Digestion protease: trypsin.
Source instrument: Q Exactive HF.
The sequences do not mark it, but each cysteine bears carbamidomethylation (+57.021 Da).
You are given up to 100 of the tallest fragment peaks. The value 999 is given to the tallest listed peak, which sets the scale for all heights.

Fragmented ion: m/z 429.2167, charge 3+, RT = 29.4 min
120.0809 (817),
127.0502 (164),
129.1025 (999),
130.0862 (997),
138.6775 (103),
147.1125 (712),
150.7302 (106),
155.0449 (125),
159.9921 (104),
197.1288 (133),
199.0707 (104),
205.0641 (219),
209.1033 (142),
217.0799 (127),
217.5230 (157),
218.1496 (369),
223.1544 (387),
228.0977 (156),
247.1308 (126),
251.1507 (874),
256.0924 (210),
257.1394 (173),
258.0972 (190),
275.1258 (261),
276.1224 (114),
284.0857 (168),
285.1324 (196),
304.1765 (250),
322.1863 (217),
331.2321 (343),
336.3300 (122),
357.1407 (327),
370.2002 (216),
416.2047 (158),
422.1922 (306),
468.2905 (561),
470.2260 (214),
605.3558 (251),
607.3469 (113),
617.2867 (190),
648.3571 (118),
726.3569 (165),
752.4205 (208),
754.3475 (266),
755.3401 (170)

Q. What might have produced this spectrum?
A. M[Oxidation]GSEIFHHLAK (0.99)

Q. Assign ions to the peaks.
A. y1-H2O+ = 129.1025; y1-NH3+ = 130.0862; Imm-F = 120.0809; y1+ = 147.1125; y4+ = 468.2905; y2+ = 218.1496; y3+ = 331.2321; b4-CH4SO+ = 357.1407; internal-FHH = 422.1922; b7-CH4SO+ = 754.3475; y5+ = 605.3558; b2+ = 205.0641; internal-HLA = 322.1863; b5-CH4SO+ = 470.2260; y6+ = 752.4205; b3-CH4SO+ = 228.0977

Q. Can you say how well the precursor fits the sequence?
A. The calculated m/z is 429.2168, so the error is -0.2 ppm.

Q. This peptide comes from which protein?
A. Enolase (eno, B4EUF7, Proteus mirabilis), residues 185 to 195.